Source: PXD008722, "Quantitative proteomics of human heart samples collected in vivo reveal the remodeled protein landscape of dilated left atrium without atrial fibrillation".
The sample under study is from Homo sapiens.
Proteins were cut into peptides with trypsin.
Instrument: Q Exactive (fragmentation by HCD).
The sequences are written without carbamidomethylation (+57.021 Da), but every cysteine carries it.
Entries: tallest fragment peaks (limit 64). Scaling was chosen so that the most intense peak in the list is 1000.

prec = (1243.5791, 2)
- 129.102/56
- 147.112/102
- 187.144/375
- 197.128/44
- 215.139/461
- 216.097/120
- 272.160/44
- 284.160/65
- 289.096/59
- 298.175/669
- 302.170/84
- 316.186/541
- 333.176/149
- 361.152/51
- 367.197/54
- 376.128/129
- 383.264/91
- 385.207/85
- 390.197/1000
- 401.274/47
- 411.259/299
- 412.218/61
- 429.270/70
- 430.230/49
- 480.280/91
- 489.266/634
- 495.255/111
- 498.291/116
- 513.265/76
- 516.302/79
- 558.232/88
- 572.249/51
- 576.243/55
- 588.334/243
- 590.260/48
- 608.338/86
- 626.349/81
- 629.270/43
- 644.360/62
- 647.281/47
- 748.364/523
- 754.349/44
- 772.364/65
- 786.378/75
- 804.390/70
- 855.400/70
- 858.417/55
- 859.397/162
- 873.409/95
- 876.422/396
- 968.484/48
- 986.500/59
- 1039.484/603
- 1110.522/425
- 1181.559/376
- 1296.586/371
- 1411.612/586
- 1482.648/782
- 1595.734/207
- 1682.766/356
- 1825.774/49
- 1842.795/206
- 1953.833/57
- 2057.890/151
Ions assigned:
y(1)-H2O+	129.102
y(1)+	147.112
a(2)+	187.144
b(2)-H2O+	197.128
b(2)+	215.139
SQ internal	216.097
SLA internal	272.160
TIS-H2O internal	284.160
QC internal	289.096
b(3)-H2O+	298.175
TIS internal	302.170
b(3)+	316.186
y(3)+	333.176
CSL internal	361.152
SQC internal	376.128
y(4)+	390.197
a(4)+	401.274
b(4)-H2O+	411.259
b(4)+	429.270
TISQ internal	430.230
y(5)+	489.266
b(5)-H2O+	498.291
b(5)+	516.302
y(6)+	588.334
b(6)-H2O+	626.349
b(6)+	644.360
y(7)+	748.364
b(7)-H2O+	786.378
b(7)+	804.390
y(8)-H2O+	858.417
y(8)-NH3+	859.397
b(8)-H2O+	873.409
y(8)+	876.422
b(9)-H2O+	986.500
y(9)+	1039.484
y(10)+	1110.522
y(11)+	1181.559
y(12)+	1296.586
y(13)+	1411.612
y(14)+	1482.648
y(15)+	1595.734
y(16)+	1682.766
y(17)-NH3+	1825.774
y(17)+	1842.795
y(18)-NH3+	1953.833
y(19)+	2057.890
Match: TLTISQCSLADDAAYQCVVGGEK, 99%
Modifications: only the fixed ones | Theoretical neutral mass: 2485.1465 Da | Explained intensity: 90% | From protein: Myosin-binding protein C, cardiac-type (MYBPC3, Q14896) | Organism: Homo sapiens | Observed mass: 2485.144 Da